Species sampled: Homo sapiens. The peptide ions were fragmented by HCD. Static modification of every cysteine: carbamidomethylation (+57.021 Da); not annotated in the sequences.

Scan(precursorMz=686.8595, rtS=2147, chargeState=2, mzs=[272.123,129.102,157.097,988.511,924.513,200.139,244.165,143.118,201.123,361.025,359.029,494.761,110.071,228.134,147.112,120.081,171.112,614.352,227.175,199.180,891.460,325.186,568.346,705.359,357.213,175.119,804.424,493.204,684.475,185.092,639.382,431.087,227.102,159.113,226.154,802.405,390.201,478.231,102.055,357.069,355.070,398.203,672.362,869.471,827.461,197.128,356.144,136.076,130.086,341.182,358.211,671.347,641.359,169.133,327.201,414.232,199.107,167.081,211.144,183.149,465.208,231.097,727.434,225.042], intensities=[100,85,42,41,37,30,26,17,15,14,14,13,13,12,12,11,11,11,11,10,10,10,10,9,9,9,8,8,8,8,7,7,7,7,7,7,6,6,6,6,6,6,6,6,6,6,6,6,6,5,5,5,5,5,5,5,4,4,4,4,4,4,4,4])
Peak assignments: {"147.112": "y1", "244.165": "y2", "478.231": "y4", "705.359": "y6", "804.424": "y7", "891.460": "y8", "988.511": "y9", "494.761": "y9 2+", "157.097": "b2", "272.123": "b3", "130.086": "y1-NH3", "226.154": "y2-H2O", "327.201": "y3-CH4SO", "414.232": "y4-CH4SO", "641.359": "y6-CH4SO", "827.461": "y8-CH4SO", "924.513": "y9-CH4SO", "129.102": "a2", "167.081": "PS-H2O internal", "183.149": "LP-CO internal", "185.092": "PS internal", "200.139": "NL-CO internal", "201.123": "LS internal", "211.144": "LP internal", "228.134": "NL internal", "398.203": "PSVN internal"}
Top candidate: GVDLPSVNLSM(ox)PK (firm, 99%)
Formula: C59H101N15O20S
Precursor error: -1.7 ppm
Explained intensity: 63%
Protein: Neuroblast differentiation-associated protein AHNAK (AHNAK, Q09666)
Neutral mass: 1371.704 Da
Stretches of unproven order: G1-V2, N8-L9, S10-M11